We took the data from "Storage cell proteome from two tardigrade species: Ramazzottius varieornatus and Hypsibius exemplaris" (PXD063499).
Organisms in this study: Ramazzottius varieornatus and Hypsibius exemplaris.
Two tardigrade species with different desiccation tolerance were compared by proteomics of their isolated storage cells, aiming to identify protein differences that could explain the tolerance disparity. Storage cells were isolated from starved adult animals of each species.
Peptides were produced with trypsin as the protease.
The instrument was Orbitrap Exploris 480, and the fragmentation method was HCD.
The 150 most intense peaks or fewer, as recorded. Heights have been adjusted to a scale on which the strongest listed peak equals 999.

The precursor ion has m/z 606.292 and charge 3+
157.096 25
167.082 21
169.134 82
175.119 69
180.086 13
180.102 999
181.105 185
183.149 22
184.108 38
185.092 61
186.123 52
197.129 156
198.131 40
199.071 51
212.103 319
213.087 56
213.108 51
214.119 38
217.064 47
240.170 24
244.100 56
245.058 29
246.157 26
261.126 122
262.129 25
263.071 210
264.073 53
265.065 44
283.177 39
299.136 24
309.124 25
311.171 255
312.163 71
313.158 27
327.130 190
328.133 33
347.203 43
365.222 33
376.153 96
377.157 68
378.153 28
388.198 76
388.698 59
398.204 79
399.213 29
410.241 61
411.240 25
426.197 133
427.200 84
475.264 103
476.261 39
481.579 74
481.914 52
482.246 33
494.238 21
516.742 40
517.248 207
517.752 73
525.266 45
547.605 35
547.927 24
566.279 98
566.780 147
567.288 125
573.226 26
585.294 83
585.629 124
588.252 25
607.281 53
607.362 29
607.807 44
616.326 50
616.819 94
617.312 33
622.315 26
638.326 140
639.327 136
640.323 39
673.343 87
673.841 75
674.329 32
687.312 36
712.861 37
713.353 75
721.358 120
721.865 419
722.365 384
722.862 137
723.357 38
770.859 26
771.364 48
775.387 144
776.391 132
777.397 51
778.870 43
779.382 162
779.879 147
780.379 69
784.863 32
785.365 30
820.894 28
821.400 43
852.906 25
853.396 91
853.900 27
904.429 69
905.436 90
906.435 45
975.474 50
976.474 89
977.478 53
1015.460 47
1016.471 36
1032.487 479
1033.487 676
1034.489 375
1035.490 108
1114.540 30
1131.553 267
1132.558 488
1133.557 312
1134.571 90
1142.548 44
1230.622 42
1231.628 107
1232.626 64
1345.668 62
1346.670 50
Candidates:
- IM[Oxidation]DPNVVGAEHYQTAR | firm, 99%
Chemical formula: C77H121N23O26S | Intensity explained: 27% | From protein: ATP synthase subunit beta (RvY_01493-1, A0A1D1UKE3) | Residues: 426-441 | Protein's organism: Ramazzottius varieornatus | Observed mass: 1815.854 Da | Order taken from the database: I1-M2, P4-N5
Assignments: 175.119 = y1; 197.129 = b2-CH4SO; 198.131 = b2-CH4SO iso1; 246.157 = y2; 261.126 = b2; 262.129 = b2 iso1; 311.171 = internal PNV; 327.130 = internal DPN; 328.133 = internal DPN iso1; 347.203 = y3; 376.153 = b3; 388.198 = y6++; 388.698 = y6++ iso1; 410.241 = internal PNVV; 411.240 = internal PNVV iso1; 426.197 = internal DPNV; 475.264 = y4; 516.742 = y9++; 566.279 = y10++; 622.315 = b6-CH4SO; 638.326 = y5; 712.861 = y13-NH3++; 721.358 = y13++; 775.387 = y6; 776.391 = y6 iso1; 777.397 = y6 iso2; 778.870 = y14++; 904.429 = y7; 975.474 = y8; 1015.460 = y9-NH3; 1016.471 = y9-NH3 iso1; 1032.487 = y9; 1114.540 = y10-NH3; 1131.553 = y10; 1230.622 = y11